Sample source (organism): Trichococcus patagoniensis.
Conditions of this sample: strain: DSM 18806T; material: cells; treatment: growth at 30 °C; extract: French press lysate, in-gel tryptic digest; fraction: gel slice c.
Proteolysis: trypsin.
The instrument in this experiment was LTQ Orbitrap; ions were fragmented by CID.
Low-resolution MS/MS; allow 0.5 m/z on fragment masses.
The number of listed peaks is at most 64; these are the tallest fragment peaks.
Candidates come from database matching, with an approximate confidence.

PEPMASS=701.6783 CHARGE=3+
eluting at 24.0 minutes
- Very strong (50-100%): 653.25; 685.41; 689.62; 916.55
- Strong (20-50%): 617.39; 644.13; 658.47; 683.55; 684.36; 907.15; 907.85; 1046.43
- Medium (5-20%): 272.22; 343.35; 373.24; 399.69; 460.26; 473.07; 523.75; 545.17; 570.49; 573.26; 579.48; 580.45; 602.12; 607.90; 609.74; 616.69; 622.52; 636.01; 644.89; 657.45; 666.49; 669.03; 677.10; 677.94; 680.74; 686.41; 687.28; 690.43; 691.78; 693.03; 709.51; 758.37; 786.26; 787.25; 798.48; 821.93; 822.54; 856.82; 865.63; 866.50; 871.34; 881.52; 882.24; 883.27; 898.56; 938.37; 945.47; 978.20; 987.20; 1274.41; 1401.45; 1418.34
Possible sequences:
  QTVHYLETGEM(+15.99)LPQSTPR, strong
Modifications: oxidation on M11; Chemical formula: C90H143N25O31S; Monoisotopic mass: 2102.0103 Da; Matched intensity: 37%; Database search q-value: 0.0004; Taxon: Trichococcus patagoniensis; Order taken from the database: Q1-E7, T8-E10, P17-R18
Identified fragments: y2 = 272.22 | y6++ = 343.35 | y3 = 373.24 | y7++ = 399.69 | y4 = 460.26 | y11-H2O++ = 607.90 | y11++ = 616.69 | b11++ = 653.25 | y6 = 685.41 | y6 isotope = 686.41 | b13++ = 758.37 | y7 = 798.48 | b14++ = 822.54 | b7 = 871.34 | b16-H2O++ or b16-NH3++ = 907.85 | b16++ = 916.55 | y8 = 945.47